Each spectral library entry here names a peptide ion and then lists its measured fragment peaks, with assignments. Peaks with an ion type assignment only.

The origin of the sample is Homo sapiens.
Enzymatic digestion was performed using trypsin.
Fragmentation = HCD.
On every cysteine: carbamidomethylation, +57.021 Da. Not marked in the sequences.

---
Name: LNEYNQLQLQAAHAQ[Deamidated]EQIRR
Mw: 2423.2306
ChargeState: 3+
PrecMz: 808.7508
peak_list:
  136.0759: 119  # imm. Y
  175.1190: 147  # y1
  200.1392: 73  # a2
  211.1077: 202  # b2-NH3
  216.0978: 47  # NE-CO internal
  226.0821: 69  # NE-H2O internal
  228.1343: 522  # b2
  243.1088: 60  # NQ internal
  244.0930: 190  # NE internal
  340.1506: 176  # b3-NH3
  357.1767: 395  # b3
  389.1451: 55  # NEY-H2O internal
  407.1548: 78  # NEY internal
  451.2464: 59  # y7²⁺
  503.2161: 57  # b4-NH3
  519.7774: 50  # y8²⁺
  555.2969: 59  # y9²⁺
  572.3638: 47  # y4
  590.8134: 136  # y10²⁺
  617.2584: 68  # b5-NH3
  634.2876: 44  # b5
  654.8416: 187  # y11²⁺
  711.3831: 442  # y12²⁺
  745.3207: 46  # b6-NH3
  766.4028: 43  # y13-H2O²⁺
  766.9033: 176  # y13-NH3²⁺
  775.4127: 833  # y13²⁺
  803.0775: 92  # prec-NH3³⁺
  823.4362: 41  # y14-NH3²⁺
  823.9449: 45  # y14-NH3²⁺+i
  831.9546: 761  # y14²⁺
  887.4724: 235  # y15-NH3²⁺
  895.9852: 523  # y15²⁺
  944.4933: 180  # y16-NH3²⁺
  953.0058: 999  # y16²⁺
  1026.0302: 116  # y17-NH3²⁺
  1034.5383: 807  # y17²⁺
  1099.0597: 582  # y18²⁺
  1147.5739: 59  # y19-NH3²⁺
  1156.0804: 137  # y19²⁺
Match confidence: probable
Close rivals: LNEYNQLQLQAAHAQEQ[Deamidated]IRR [outside chance]

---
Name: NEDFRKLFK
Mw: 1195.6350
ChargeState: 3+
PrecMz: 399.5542
peak_list:
  120.0817: 424  # imm. F
  129.1031: 999  # y1-H2O
  130.0872: 280  # y1-NH3
  147.1136: 517  # y1
  216.0987: 286  # a2
  226.0835: 226  # b2-H2O
  227.0673: 111  # b2-NH3
  244.0936: 156  # b2
  276.1718: 138  # y2-H2O
  294.1832: 461  # y2
  359.1215: 56  # b3
  407.2669: 237  # y3
  419.7705: 55  # y6²⁺
  477.2851: 88  # y7²⁺
  547.3020: 112  # DFRK internal
Match confidence: secure